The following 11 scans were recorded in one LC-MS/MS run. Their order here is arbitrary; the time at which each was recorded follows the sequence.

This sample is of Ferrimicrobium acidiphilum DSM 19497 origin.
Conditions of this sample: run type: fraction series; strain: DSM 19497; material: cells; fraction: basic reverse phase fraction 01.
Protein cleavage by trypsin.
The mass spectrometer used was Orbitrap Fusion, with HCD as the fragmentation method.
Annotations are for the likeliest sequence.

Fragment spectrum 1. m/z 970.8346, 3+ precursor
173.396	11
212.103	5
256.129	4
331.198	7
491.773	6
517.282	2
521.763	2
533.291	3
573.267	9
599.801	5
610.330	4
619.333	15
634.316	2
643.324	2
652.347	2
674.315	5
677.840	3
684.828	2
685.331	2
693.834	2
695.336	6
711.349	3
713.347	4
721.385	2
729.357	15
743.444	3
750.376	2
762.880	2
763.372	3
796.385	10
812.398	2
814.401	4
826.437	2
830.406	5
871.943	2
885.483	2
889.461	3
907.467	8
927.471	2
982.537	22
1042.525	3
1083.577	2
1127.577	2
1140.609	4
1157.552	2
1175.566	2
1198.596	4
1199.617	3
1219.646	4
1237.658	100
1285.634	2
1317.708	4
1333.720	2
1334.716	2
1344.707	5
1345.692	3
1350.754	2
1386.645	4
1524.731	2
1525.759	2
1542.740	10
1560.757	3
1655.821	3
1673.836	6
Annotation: 212.10 is int PN | 256.13 is int PGT | 331.20 is y3+ | 491.77 is y9++ | 517.28 is y4+ | 533.29 is y10-H2O++ | 573.27 is int PNPTY | 610.33 is y12-H2O++ | 619.33 is y12++ | 652.35 is int PPTVAW | 674.32 is int PNPTYT | 711.35 is b7-H2O+ | 729.36 is b7+ | 812.40 is b8-H2O+ | 830.41 is b8+ | 885.48 is y8+ | 982.54 is y9+ | 1083.58 is y10+ | 1127.58 is b11+ | 1140.61 is y11+ | 1219.65 is y12-H2O+ | 1237.66 is y12+ | 1285.63 is b13+ | 1333.72 is y13-NH3+ | 1334.72 is y13-NH3+ isotope | 1350.75 is y13+ | 1542.74 is b16-H2O+ | 1560.76 is b16+ | 1655.82 is b17-H2O+ | 1673.84 is b17+
Candidate: GVPNPTYTPSLASSSTIPGTPPTVAWPSK (99%)
RT: 53.1 min

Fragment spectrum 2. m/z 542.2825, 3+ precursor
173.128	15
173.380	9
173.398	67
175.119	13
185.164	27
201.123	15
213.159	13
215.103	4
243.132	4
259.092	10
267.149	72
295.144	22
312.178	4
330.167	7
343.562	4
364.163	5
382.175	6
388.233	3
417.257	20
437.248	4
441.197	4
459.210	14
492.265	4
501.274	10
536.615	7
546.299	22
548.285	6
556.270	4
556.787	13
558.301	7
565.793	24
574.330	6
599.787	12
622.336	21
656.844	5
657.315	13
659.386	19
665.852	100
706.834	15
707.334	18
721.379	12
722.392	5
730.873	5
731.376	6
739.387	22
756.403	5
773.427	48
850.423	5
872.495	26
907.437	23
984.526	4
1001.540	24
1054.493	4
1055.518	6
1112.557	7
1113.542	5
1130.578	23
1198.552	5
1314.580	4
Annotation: 173.13 is int SL-CO | 175.12 is y1+ | 201.12 is int SL | 243.13 is int LE | 259.09 is int EE | 267.15 is a2+ | 295.14 is b2+ | 330.17 is int SLE | 364.16 is b3-H2O+ | 382.18 is b3+ | 417.26 is y4+ | 459.21 is int SLEE | 492.27 is y9-H2O++ | 501.27 is y9++ | 546.30 is y5+ | 556.79 is y10-H2O++ | 565.79 is y10++ | 622.34 is y11++ | 656.84 is y12-H2O++ | 659.39 is y6+ | 665.85 is y12++ | 730.87 is y13-NH3++ | 731.38 is y13-NH3++ isotope | 739.39 is y13++ | 756.40 is y7-NH3+ | 773.43 is y7+ | 872.50 is y8+ | 1001.54 is y9+ | 1130.58 is y10+
Candidate: FFSLEEVNLEGGKR (99%)
RT: 65.1 min

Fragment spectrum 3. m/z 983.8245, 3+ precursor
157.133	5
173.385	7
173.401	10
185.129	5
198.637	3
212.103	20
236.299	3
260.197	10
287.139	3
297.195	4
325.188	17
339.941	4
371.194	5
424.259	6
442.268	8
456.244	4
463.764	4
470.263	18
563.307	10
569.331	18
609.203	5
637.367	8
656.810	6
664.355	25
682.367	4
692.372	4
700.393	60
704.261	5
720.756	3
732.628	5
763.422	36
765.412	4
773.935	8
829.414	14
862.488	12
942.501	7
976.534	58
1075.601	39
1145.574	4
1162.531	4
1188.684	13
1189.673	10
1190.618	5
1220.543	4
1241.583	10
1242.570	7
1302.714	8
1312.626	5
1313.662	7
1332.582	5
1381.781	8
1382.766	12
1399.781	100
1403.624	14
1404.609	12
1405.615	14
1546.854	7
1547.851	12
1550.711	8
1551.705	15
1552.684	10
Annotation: 157.13 is a2+ | 185.13 is b2+ | 212.10 is int PN | 260.20 is y2+ | 325.19 is int PNL | 371.19 is b4+ | 424.26 is int PNLV | 442.27 is a5+ | 470.26 is b5+ | 563.31 is y5+ | 569.33 is b6+ | 637.37 is int PNLVNV | 664.36 is y6+ | 682.37 is b7-H2O+ | 700.39 is y13++ | 763.42 is y7+ | 765.41 is y14-NH3++ | 773.94 is y14++ | 829.41 is b8+ | 862.49 is y8+ | 942.50 is b9+ | 976.53 is y9+ | 1075.60 is y10+ | 1188.68 is y11+ | 1302.71 is y12+ | 1332.58 is b12+ | 1381.78 is y13-H2O+ | 1382.77 is y13-NH3+ | 1399.78 is y13+ | 1403.62 is b13+ | 1546.85 is y14+ | 1547.85 is y14+ isotope | 1550.71 is b14+ | 1551.71 is b14+ isotope
Candidate: ALEGVVMELDDC[+57.0215]AFPNLVNVVTTSDLK (99%)
RT: 66.7 min

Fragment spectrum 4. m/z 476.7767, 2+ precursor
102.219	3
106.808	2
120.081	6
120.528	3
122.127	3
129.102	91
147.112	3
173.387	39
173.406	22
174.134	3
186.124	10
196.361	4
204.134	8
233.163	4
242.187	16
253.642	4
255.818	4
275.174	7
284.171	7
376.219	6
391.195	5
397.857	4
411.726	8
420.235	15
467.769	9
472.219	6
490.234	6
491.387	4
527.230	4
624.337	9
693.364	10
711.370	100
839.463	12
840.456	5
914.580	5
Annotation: 120.08 is imm(F) | 129.10 is y1-H2O+ | 147.11 is y1+ | 186.12 is y2-H2O+ | 204.13 is y2+ | 242.19 is b2+ | 275.17 is y3+ | 376.22 is y4+ | 411.73 is y8-NH3++ | 420.24 is y8++ | 467.77 is p-H2O++ | 624.34 is y6+ | 693.36 is y7-H2O+ | 711.37 is y7+ | 839.46 is y8+
Candidate: LKSFTTAGK (99%)
RT: 60.8 min

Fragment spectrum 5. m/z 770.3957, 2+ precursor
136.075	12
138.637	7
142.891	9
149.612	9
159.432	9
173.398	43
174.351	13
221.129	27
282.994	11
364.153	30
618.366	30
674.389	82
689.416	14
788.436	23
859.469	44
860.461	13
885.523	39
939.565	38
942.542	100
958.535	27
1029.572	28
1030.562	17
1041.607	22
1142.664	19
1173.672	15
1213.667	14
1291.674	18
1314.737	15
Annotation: 221.13 is a2+ | 364.15 is b3+ | 674.39 is y6+ | 788.44 is y7+ | 859.47 is y8+ | 958.54 is y9+ | 1029.57 is y10+ | 1291.67 is y12+
Candidate: TFDFAVANPPFSVK (99%)
RT: 62.4 min

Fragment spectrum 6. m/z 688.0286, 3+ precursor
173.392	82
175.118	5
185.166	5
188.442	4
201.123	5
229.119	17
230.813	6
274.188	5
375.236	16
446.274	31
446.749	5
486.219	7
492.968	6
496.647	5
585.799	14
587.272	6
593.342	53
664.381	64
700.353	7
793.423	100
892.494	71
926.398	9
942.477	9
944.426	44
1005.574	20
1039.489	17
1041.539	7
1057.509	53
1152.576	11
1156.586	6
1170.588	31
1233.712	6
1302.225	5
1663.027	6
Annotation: 175.12 is y1+ | 201.12 is a2+ | 229.12 is b2+ | 274.19 is y2+ | 375.24 is y3+ | 446.27 is y4+ | 446.75 is y8++ | 486.22 is b5+ | 587.27 is b6+ | 593.34 is y5+ | 664.38 is y6+ | 700.35 is b7+ | 793.42 is y7+ | 892.49 is y8+ | 944.43 is b9+ | 1005.57 is y9+ | 1039.49 is b10-H2O+ | 1057.51 is b10+ | 1152.58 is b11-H2O+ | 1170.59 is b11+
Candidate: LDAGETLEDLLVEAFATVR (99%)
RT: 72.1 min

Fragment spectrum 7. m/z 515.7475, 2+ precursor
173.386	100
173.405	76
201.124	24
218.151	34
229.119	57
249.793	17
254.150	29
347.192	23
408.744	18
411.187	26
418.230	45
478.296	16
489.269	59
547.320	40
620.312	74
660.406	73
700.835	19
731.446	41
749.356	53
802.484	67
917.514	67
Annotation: 201.12 is y2-NH3+ | 218.15 is y2+ | 254.15 is a3+ | 347.19 is y3+ | 411.19 is b4+ | 418.23 is y4+ | 489.27 is y5+ | 620.31 is y6+ | 749.36 is y7+
Candidate: [-17.0265]-QAVEMAAEAK (99%)
RT: 27.0 min

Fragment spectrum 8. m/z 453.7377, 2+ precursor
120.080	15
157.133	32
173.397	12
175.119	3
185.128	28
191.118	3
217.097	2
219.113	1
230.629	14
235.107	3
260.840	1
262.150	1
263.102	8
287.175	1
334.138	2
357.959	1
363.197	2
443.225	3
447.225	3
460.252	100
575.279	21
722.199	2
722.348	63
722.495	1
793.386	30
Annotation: 120.08 is imm(F) | 157.13 is a2+ | 175.12 is y1+ | 185.13 is b2+ | 191.12 is int AF-CO | 219.11 is int AF | 230.63 is y4++ | 235.11 is int FD-CO | 262.15 is y2+ | 263.10 is int FD | 334.14 is int AFD | 363.20 is y3+ | 443.23 is y4-NH3+ | 447.23 is b4+ | 460.25 is y4+ | 575.28 is y5+ | 722.35 is y6+ | 793.39 is y7+
Candidate: LAFDPTSR (99%)
RT: 25.3 min

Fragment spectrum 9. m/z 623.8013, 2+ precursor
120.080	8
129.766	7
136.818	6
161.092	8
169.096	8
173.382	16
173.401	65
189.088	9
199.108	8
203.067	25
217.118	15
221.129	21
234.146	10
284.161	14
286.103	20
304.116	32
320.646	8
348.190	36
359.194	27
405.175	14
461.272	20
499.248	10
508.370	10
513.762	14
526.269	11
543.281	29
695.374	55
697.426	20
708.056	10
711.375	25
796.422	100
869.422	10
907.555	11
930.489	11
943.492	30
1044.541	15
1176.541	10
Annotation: 120.08 is imm(F) | 203.07 is b2+ | 217.12 is y2-NH3+ | 234.15 is y2+ | 286.10 is b3-H2O+ | 304.12 is b3+ | 348.19 is y3+ | 461.27 is y4+ | 695.37 is y6+ | 796.42 is y7+ | 943.49 is y8+ | 1044.54 is y9+
Candidate: SDTFTAYLNSK (99%)
RT: 29.9 min

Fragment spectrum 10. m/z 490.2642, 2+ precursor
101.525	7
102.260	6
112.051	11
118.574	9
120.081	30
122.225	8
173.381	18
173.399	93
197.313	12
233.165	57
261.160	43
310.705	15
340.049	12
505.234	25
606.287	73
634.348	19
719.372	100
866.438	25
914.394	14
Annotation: 120.08 is imm(F) | 233.17 is a2+ | 261.16 is b2+ | 505.23 is y5+ | 606.29 is y6+ | 719.37 is y7+ | 866.44 is y8+
Candidate: LFLTTDGGR (99%)
RT: 26.9 min

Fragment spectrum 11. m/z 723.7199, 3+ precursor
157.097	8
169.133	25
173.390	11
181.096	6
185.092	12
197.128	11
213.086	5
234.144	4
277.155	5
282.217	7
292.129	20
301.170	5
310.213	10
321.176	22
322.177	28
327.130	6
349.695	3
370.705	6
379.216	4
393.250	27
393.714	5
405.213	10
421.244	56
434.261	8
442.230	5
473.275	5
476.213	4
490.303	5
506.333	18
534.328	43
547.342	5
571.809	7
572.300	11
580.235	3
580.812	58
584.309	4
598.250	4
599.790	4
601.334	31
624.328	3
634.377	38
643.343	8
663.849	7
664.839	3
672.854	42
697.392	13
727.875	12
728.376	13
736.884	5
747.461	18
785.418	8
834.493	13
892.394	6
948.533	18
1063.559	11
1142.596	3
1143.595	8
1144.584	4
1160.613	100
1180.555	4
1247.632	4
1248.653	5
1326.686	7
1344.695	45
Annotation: 157.10 is int PS-CO | 185.09 is int PS | 197.13 is a2+ | 213.09 is int PD | 234.14 is y2+ | 277.16 is int IY | 292.13 is int YQ | 310.21 is int LPV | 321.18 is y3+ | 322.18 is b3+ | 327.13 is int PDN | 393.25 is a4+ | 405.21 is int IYQ | 421.24 is b4+ | 434.26 is y4+ | 473.28 is int PVIY | 476.21 is int YQPS | 506.33 is a5+ | 534.33 is b5+ | 547.34 is y5+ | 571.81 is y11-H2O++ | 572.30 is y11-NH3++ | 580.81 is y11++ | 598.25 is int PSPDNS | 601.33 is int PVIYQ | 624.33 is y12++ | 634.38 is y6+ | 663.85 is y13-H2O++ | 672.85 is y13++ | 697.39 is b6+ | 727.88 is y14-H2O++ | 728.38 is y14-NH3++ | 736.88 is y14++ | 747.46 is y7+ | 834.49 is y8+ | 948.53 is y9+ | 1063.56 is y10+ | 1142.60 is y11-H2O+ | 1143.60 is y11-NH3+ | 1160.61 is y11+ | 1326.69 is y13-H2O+ | 1344.70 is y13+
Candidate: [-17.0265]-QLPVIYQPSPDNSISLISSK (99%)
RT: 53.6 min